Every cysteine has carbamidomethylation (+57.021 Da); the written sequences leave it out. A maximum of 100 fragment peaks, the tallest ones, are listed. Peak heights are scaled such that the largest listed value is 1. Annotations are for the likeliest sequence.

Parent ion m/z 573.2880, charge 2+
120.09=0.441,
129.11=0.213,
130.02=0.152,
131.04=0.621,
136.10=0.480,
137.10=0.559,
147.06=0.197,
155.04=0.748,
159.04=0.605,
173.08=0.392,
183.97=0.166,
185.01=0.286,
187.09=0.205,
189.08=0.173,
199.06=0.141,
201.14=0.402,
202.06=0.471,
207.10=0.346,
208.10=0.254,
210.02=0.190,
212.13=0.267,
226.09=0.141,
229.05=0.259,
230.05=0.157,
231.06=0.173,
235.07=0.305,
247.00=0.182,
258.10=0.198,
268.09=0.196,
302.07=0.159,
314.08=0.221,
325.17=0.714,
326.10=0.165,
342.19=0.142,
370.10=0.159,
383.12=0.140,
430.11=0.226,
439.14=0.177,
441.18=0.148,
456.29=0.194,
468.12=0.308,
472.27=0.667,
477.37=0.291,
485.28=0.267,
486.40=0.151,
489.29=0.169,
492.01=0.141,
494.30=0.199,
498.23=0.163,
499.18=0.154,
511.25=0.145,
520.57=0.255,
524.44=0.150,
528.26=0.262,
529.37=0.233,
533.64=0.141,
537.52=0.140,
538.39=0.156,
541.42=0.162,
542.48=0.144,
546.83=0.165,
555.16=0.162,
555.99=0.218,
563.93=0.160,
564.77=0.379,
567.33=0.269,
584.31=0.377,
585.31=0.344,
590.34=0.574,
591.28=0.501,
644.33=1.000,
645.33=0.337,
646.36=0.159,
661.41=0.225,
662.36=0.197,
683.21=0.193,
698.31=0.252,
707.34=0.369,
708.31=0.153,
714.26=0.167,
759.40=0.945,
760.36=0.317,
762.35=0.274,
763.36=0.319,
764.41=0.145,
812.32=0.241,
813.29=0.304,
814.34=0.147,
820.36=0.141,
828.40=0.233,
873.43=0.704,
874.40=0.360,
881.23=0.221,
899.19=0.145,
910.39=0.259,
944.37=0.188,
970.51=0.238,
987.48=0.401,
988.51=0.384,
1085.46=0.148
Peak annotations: 155.04 is y1, 268.09 is y2, 325.17 is y3, 472.27 is y4, 644.33 is y6, 759.40 is y7, 873.43 is y8, 987.48 is y9, 494.30 is y9++, 159.04 is b2, 137.10 is y1-H2O, 370.10 is b4-NH3, 555.16 is b6-H2O, 131.04 is a2, 120.09 is immonium F, 645.33 is y6 13C, 760.36 is y7 13C, 874.40 is y8 13C
Sequence: ASNNDATFGIK(+8) [firm]
Mods: a heavy SILAC label on K11
Calculated mass: 1144.5604 Da
Bond coverage: 8 of 10
Source protein: Glucose-signaling factor 2 (GSF2, Q04697)
Residues the ladder does not order: A1-S2, A6-T7

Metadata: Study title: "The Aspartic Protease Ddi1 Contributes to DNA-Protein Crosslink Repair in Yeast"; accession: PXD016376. Sample species: Saccharomyces cerevisiae. Sample details: material: chromatin fraction. The digestion used trypsin. Spectra were recorded on Orbitrap Fusion using HCD fragmentation. MS2 resolution: low (0.5 m/z tolerance).